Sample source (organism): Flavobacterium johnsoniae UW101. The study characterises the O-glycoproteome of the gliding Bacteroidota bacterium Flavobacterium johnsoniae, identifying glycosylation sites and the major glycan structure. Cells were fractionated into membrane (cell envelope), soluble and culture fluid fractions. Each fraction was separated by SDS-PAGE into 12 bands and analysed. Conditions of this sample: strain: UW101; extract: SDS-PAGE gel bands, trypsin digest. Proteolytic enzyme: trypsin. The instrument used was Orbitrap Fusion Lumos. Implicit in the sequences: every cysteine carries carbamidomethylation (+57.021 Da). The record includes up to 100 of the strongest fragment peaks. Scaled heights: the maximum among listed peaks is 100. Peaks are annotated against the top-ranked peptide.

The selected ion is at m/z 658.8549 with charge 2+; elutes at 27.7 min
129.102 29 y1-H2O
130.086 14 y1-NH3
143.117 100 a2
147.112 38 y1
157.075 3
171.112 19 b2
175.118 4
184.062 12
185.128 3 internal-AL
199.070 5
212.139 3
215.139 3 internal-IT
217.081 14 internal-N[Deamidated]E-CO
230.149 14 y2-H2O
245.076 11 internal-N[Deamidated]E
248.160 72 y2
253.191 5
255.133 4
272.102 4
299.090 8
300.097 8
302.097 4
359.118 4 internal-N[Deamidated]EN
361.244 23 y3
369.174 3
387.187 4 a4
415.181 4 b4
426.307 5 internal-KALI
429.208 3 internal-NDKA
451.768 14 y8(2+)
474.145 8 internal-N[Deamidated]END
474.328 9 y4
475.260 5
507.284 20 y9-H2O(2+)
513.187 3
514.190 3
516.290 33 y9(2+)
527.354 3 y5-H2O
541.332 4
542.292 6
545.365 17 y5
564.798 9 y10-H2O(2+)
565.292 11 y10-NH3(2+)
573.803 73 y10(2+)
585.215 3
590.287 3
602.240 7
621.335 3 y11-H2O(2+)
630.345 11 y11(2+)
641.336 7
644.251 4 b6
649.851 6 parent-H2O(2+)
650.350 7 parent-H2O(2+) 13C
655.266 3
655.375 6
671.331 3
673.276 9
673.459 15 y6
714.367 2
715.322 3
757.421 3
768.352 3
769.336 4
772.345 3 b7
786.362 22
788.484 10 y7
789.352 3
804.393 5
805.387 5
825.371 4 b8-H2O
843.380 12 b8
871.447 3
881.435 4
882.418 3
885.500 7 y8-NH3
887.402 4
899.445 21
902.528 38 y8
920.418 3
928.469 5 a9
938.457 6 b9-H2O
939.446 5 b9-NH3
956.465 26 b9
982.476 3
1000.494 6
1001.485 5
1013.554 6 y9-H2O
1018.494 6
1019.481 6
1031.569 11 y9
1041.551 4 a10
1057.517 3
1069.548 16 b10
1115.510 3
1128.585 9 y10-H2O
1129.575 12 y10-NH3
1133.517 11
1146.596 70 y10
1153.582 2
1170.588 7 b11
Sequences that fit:
1) GLN[Deamidated]ENDKALITK - 0.99
Formula: C56H97N15O21 | Calculated monoisotopic mass: 1315.6983 Da | Precursor mass error: -2.4 ppm | Share of listed intensity explained: 77% | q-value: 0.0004